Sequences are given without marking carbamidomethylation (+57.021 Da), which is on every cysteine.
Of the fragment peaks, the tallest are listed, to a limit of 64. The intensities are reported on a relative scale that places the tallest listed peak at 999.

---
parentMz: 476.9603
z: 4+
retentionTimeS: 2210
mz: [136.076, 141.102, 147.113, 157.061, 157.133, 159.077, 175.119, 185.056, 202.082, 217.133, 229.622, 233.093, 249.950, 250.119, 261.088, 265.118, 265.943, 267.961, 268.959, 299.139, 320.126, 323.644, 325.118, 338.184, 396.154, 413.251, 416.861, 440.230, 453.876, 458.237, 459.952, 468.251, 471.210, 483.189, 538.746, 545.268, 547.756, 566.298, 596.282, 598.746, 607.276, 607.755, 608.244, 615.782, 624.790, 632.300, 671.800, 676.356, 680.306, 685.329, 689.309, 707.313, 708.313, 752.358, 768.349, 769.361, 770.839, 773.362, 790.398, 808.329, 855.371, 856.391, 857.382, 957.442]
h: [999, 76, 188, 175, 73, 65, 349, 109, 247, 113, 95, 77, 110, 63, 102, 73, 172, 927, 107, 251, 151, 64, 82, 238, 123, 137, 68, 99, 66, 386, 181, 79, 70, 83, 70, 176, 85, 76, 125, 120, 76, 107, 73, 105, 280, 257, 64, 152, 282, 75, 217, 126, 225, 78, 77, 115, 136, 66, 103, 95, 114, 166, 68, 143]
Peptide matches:
1. SNYYEGPHTSHSSPADR [0.99]
PTMs: none
Calculated mass: 1903.8085 Da
Error: +1.9 ppm
Observed mass: 1903.812 Da
Stretches of unproven order: S1-N2, P14-D16
Annotation:
136.08: Y immonium
175.12: y1+
185.06: b2-NH3+
202.08: b2+
229.62: y4++
416.86: y12+++
440.23: y4-H2O+
458.24: y4+
538.75: y10-H2O++
545.27: y5+
547.76: y10++
596.28: y11++
615.78: y12-H2O++
624.79: y12++
632.30: y6+
680.31: y13-H2O++
689.31: y13++
769.36: y7+
770.84: y14++
856.39: y8+
957.44: y9+

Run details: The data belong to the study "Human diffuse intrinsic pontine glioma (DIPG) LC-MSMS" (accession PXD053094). Biological source: Homo sapiens. Digested with trypsin. The instrument in this experiment was Q Exactive HF; ions were fragmented by HCD.